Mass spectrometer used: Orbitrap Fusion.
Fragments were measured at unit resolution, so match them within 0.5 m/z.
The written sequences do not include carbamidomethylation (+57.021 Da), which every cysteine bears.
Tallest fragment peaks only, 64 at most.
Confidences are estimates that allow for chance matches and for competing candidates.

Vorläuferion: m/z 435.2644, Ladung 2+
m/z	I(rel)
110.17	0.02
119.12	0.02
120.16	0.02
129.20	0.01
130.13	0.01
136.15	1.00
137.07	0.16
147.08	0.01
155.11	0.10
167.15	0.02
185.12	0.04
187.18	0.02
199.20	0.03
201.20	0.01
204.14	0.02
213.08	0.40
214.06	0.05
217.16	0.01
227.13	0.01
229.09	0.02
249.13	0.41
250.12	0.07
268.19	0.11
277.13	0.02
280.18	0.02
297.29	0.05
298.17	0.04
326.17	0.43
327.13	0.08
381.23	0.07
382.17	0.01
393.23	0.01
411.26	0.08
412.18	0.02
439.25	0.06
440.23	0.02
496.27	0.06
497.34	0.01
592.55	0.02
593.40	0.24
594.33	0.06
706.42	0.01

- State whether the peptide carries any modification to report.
  Yes, the peptide has a heavy SILAC label on K7.

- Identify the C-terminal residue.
  K, lysine.

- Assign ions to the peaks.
  y1 +K[+8.0142] = 155.11 | y2 +I = 268.19 | y3 +I = 381.23 | y4 +D = 496.27 | y5 +P = 593.40 | y5++ = 297.29 | b2 +YL = 277.13 | a2 = 249.13 | y3 13C = 382.17 | y4 13C = 497.34 | y5 13C = 594.33

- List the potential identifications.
  YLPDIIK[+8.0142]
How sure: 99%

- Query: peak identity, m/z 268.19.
  m/z 268.19, ion y2, the last 2 residues (IK), charge 1+.

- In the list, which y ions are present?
  y1, y2, y3, y4 and y5.